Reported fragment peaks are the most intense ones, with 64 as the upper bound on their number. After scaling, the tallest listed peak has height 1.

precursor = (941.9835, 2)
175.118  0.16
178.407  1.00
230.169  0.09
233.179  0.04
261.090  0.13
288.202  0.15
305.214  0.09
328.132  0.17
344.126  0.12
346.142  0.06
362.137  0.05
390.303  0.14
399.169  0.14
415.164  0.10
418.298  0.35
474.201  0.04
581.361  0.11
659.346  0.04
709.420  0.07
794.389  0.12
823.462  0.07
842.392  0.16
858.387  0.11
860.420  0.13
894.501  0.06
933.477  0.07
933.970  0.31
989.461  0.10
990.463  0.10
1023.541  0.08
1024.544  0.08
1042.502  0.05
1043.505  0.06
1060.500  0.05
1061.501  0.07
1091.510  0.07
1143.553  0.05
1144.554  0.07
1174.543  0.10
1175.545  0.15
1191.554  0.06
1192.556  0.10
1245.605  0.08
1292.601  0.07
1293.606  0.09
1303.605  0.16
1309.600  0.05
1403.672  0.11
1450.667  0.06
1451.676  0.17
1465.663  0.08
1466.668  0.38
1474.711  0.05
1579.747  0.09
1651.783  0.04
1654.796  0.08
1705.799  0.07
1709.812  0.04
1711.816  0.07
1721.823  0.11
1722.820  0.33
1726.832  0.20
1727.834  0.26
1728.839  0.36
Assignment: (tmtpro)-LYQNAESNNQELR (confidence 99%)
Chemical formula: C73[13C]7H128N22[15N]2O28
Precursor mass error: +1.0 ppm
Share of listed intensity explained: 25%
Backbone bonds with an ion: 9 of 12
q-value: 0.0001
Protein match: Angiogenic factor with G patch and FHA domains 1 (AGGF1, Q8N302)
Protein's organism: Homo sapiens
Neutral mass: 1881.952 Da
Ion assignments: 418.298 -> b1+ | 175.118 -> y1+ | 288.202 -> y2+ | 390.303 -> a1+ | 860.420 -> y7+ | 581.361 -> b2+ | 990.463 -> y8+ isotope | 989.461 -> y8+ | 1174.543 -> y10+ | 305.214 -> intact tag | 1024.544 -> b6+ isotope | 1465.663 -> y12+ | 1023.541 -> b6+ | 709.420 -> b3+ | 823.462 -> b4+ | 1061.501 -> y9+ isotope | 894.501 -> b5+ | 1060.500 -> y9+ | 659.346 -> y5+

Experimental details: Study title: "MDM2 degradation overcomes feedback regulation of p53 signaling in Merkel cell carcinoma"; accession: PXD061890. The sample derives from Homo sapiens. The proteins were cleaved with trypsin. How were the spectra acquired? On Orbitrap Fusion Lumos, using HCD.